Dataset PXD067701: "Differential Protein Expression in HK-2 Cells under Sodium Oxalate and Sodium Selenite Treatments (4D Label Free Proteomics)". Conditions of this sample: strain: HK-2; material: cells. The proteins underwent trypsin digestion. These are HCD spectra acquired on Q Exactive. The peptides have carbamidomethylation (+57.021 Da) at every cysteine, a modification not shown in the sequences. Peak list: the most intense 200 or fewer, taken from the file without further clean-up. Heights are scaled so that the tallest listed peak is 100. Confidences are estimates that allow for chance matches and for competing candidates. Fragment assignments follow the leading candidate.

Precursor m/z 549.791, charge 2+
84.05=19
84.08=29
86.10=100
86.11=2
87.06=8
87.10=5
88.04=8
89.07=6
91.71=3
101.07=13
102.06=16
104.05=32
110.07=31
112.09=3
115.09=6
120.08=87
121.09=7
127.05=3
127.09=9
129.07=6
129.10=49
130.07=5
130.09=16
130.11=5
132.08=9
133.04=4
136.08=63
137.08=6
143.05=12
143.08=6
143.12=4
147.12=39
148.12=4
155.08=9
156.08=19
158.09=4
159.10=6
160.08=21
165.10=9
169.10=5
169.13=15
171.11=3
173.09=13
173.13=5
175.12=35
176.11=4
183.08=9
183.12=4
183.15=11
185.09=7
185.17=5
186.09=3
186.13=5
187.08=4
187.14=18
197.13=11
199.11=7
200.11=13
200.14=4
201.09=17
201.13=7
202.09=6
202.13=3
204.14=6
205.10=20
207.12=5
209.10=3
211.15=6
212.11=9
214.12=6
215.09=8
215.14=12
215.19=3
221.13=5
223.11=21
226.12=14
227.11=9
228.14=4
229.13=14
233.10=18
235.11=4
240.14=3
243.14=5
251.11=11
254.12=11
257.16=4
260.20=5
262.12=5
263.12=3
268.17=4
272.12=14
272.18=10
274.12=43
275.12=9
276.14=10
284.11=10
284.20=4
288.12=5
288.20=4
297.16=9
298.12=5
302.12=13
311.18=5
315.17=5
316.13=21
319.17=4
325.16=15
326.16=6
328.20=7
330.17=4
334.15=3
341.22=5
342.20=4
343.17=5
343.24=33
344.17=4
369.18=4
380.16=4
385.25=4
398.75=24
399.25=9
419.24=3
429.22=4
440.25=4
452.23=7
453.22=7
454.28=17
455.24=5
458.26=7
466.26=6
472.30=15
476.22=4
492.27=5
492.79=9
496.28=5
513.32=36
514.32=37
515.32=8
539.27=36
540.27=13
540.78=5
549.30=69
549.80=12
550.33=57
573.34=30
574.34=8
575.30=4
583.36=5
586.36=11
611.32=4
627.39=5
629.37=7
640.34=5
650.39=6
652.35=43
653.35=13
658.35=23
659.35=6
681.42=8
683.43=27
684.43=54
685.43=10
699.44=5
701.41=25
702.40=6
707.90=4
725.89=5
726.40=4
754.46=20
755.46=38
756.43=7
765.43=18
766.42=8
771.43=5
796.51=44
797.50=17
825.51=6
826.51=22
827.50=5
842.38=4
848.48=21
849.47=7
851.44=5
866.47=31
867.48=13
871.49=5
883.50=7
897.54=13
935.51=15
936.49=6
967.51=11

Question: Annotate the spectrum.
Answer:
175.12  y1 +R
452.23  y3 +YN
539.27  y4 +S
652.35  y5 +L
765.43  y6 +L
866.47  y7 +T
967.51  y8 +T
233.10  b2 +MT
334.15  b3 +T
158.09  y1-NH3
848.48  y7-H2O
849.47  y7-NH3
215.09  b2-H2O
316.13  b3-H2O
429.22  b4-H2O
205.10  a2
540.78  parent-H2O(2+)
86.10  L/I immonium
87.06  N immonium
104.05  M immonium
112.09  R-NH3 immonium
136.08  Y immonium
87.10  L/I immonium iso1
137.08  Y immonium iso1
540.27  y4 iso1
653.35  y5 iso1
867.48  y7 iso1

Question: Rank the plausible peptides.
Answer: MTTLLSYNR
Assignment confidence: very high

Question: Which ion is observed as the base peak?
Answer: The peak at m/z 86.10 is the ion L/I immonium, which here means the immonium ion of leucine or isoleucine.

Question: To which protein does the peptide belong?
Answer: Aldo-keto reductase family 1 member B1 (AKR1B1, P15121), residues 286 to 294.

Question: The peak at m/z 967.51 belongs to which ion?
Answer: m/z 967.51 corresponds to y8, i.e. the last 8 residues (TTLLSYNR), charge 1+.

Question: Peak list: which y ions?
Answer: y1, y3, y4, y5, y6, y7 and y8.